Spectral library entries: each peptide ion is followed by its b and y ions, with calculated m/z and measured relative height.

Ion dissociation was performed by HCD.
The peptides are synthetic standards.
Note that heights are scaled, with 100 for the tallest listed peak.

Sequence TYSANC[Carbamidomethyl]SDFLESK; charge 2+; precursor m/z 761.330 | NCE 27
1257.542|100.0 "y11",265.118|50.0 "b2",1099.472|48.0 "y9",825.399|36.0 "y7",
985.430|35.0 "y8",1170.510|30.0 "y10",234.145|29.0 "y2",352.150|19.0 "b3",
363.187|18.0 "y3",629.274|18.0 "y11(2+)",550.240|14.0 "y9(2+)",623.340|14.0 "y5",
476.271|12.0 "y4",738.367|11.0 "y6",710.806|9.0 "y12(2+)",537.230|7.0 "b5",
147.113|3.0 "y1",423.187|3.0 "b4",697.261|3.0 "b6",493.218|2.0 "y8(2+)",
585.758|2.0 "y10(2+)",899.320|2.0 "b8",1159.472|2.0 "b10",1288.515|2.0 "b11"

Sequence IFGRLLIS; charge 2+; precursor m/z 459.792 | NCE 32
805.493|100.0 "y7",658.425|84.0 "y6",700.450|82.0 "b6",587.366|28.0 "b5",
106.050|12.0 "y1",474.282|10.0 "b4",813.535|10.0 "b7",219.134|7.0 "y2",
261.160|7.0 "b2",294.187|4.0 "b5(2+)",350.729|4.0 "b6(2+)"

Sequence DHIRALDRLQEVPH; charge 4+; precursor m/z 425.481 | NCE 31
156.077|100.0 "y1",482.944|82.0 "y12(3+)",674.360|55.0 "b11(2+)",253.093|45.0 "b2",
449.909|44.0 "b11(3+)",253.130|37.0 "y2",445.249|15.0 "y11(3+)",406.895|12.0 "b10(3+)",
723.894|11.0 "b12(2+)",528.630|8.0 "y13(3+)",261.643|7.0 "b4(2+)",497.259|7.0 "y8(2+)",
609.839|7.0 "b10(2+)",411.217|6.0 "b7(2+)",366.177|5.0 "b3",589.320|5.0 "y10(2+)",
439.746|4.0 "y7(2+)",553.801|4.0 "y9(2+)",352.198|3.0 "y3",667.370|3.0 "y11(2+)",
297.161|2.0 "b5(2+)",353.703|2.0 "b6(2+)",489.267|2.0 "b8(2+)",545.809|2.0 "b9(2+)",
326.514|1.0 "b8(3+)"

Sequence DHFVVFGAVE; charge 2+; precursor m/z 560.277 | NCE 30
873.425|100.0 "b8",148.060|69.0 "y1",802.388|58.0 "b7",598.298|43.0 "b5",
247.129|41.0 "y2",499.230|41.0 "b4",400.162|29.0 "b3",745.367|14.0 "b6",
253.093|13.0 "b2",401.698|13.0 "b7(2+)",972.494|10.0 "b9",437.216|5.0 "b8(2+)",
522.256|2.0 "y5",318.166|1.0 "y3",373.187|1.0 "b6(2+)"

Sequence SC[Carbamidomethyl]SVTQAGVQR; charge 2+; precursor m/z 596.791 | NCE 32
759.411|100.0 "y7",945.511|80.0 "y9",248.070|41.0 "b2",530.305|37.0 "y5",
459.267|36.0 "y4",858.479|30.0 "y8",658.363|28.0 "y6",175.119|20.0 "y1",
335.102|16.0 "b3",890.404|11.0 "b9",303.178|6.0 "y2"

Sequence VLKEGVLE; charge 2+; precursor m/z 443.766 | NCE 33
674.372|100.0 "y6",148.060|97.0 "y1",527.319|60.0 "b5",626.387|50.0 "b6",
261.145|48.0 "y2",787.456|44.0 "y7",213.160|21.0 "b2",739.471|17.0 "b7",
546.277|8.0 "y5",470.297|7.0 "b4"